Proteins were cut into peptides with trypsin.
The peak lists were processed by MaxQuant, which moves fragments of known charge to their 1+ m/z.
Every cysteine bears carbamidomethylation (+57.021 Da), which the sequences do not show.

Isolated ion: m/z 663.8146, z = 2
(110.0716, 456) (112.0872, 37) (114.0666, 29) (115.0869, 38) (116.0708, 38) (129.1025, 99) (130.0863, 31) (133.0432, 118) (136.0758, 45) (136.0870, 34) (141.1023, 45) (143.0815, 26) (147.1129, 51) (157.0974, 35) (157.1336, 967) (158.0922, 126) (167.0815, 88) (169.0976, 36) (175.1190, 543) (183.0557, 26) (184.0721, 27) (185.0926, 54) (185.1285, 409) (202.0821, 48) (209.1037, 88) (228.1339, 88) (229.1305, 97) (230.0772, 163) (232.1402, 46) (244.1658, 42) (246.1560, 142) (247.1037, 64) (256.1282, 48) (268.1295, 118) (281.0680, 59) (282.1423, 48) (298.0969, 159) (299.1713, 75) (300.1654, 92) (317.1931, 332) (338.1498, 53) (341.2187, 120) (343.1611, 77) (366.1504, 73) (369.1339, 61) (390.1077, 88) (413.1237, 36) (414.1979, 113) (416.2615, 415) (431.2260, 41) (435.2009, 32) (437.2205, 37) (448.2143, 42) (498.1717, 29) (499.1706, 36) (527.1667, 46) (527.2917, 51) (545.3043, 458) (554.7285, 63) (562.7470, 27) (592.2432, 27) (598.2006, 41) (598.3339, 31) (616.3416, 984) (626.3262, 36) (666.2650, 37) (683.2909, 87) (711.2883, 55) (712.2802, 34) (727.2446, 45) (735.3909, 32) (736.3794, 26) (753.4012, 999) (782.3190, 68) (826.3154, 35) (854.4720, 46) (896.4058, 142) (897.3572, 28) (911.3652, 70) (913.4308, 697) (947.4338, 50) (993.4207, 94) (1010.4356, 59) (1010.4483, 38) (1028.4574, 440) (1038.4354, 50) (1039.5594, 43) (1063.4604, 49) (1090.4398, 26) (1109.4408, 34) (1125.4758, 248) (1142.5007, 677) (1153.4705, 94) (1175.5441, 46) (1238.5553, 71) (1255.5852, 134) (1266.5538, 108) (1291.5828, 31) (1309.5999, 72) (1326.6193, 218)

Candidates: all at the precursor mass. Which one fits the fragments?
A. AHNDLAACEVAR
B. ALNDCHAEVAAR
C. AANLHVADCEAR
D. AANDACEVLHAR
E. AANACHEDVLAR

B, which is ALNDCHAEVAAR. b and y ions with a match: 4 for A, 18 for B, 4 for C, 4 for D and 4 for E.

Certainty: 0.99
Ion assignments: 110.0716 -> imm. H, 112.0872 -> imm. R-NH3, 115.0869 -> internal-AA-CO, 133.0432 -> imm. C(cam), 143.0815 -> internal-AA, 157.1336 -> a2, 158.0922 -> y1-NH3, 175.1190 -> y1, 185.1285 -> b2, 202.0821 -> internal-ND-CO, 209.1037 -> internal-HA, 228.1339 -> internal-LN, 229.1305 -> y2-NH3, 230.0772 -> internal-ND, 246.1560 -> y2, 282.1423 -> b3-NH3, 298.0969 -> internal-CH, 299.1713 -> b3, 300.1654 -> y3-NH3, 317.1931 -> y3, 343.1611 -> internal-LND, 369.1339 -> internal-CHA, 390.1077 -> internal-NDC, 413.1237 -> internal-DCH, 414.1979 -> b4, 416.2615 -> y4, 448.2143 -> y8-H2O++, 527.1667 -> internal-NDCH, 527.2917 -> y5-H2O, 545.3043 -> y5, 562.7470 -> y10-H2O++, 598.3339 -> y6-H2O, 616.3416 -> y6, 683.2909 -> a6, 711.2883 -> b6, 735.3909 -> y7-H2O, 736.3794 -> y7-NH3, 753.4012 -> y7, 782.3190 -> b7, 896.4058 -> y8-NH3, 911.3652 -> b8, 913.4308 -> y8, 1010.4356 -> b9, 1010.4483 -> y9-H2O, 1028.4574 -> y9, 1063.4604 -> b10-H2O, 1125.4758 -> y10-NH3, 1142.5007 -> y10, 1238.5553 -> y11-NH3, 1255.5852 -> y11, 1326.6193 -> prec